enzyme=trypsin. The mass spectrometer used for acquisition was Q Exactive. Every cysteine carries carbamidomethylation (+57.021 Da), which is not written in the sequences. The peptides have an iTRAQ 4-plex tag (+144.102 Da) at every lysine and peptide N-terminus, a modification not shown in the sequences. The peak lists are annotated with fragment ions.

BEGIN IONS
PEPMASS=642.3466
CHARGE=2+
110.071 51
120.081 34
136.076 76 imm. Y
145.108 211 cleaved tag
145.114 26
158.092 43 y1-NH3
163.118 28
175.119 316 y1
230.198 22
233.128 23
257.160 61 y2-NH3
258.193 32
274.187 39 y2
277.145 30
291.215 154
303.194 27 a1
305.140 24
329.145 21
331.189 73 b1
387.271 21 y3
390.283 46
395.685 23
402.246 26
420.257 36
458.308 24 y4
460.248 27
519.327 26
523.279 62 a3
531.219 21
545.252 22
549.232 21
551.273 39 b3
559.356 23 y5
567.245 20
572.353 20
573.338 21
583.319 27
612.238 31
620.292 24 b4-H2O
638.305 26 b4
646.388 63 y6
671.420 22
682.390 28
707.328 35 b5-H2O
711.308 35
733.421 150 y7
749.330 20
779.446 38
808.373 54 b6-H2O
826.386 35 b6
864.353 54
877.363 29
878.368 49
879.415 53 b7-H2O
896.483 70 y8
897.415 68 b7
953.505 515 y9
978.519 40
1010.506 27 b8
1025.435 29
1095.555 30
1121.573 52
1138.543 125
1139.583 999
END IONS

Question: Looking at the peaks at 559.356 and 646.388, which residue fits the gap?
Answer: Observed difference: 87.032. Matching residue: serine (S). Residue mass: 87.032.

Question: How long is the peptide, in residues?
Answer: The peptide has 10 residues.

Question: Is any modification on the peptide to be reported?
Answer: No modifications to list.

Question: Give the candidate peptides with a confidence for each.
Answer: WGYSSTAIVR
Posterior probability: 99%
Lower-ranked matches: none